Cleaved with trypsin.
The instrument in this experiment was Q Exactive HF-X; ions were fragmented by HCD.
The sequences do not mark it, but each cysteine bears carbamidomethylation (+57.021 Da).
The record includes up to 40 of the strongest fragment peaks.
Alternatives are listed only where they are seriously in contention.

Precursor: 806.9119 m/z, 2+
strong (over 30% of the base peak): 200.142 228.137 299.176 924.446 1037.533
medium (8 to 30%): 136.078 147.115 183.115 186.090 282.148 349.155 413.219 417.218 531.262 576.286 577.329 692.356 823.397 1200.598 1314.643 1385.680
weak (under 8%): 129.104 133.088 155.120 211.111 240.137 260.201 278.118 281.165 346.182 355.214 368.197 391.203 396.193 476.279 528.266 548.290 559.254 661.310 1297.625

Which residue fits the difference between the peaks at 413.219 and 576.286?
With a residue mass of 163.063, tyrosine (Y) matches the gap of 163.067.

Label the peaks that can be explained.
147.115,y1 +K
260.201,y2 +L
476.279,y4 +SE
577.329,y5 +T
692.356,y6 +D
823.397,y7 +M
924.446,y8 +T
1037.533,y9 +I
1200.598,y10 +Y
1314.643,y11 +N
1385.680,y12 +A
228.137,b2 +NL
299.176,b3 +A
413.219,b4 +N
576.286,b5 +Y
129.104,y1-H2O
1297.625,y11-NH3
211.111,b2-NH3
281.165,b3-H2O
282.148,b3-NH3
396.193,b4-NH3
559.254,b5-NH3
200.142,a2
548.290,a5
186.090,AN internal
278.118,NY internal
346.182,ITM internal
349.155,ANY internal
391.203,NYI internal
136.078,imm(Y)

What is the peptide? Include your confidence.
NLANYITMDTSELK
Assignment confidence: 99%
Close rivals: none in contention

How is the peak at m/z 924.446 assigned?
The peak at m/z 924.446 is the ion y8, which here means the last 8 residues (TMDTSELK), charge 1+.

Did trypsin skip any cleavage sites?
Missed sites: 0.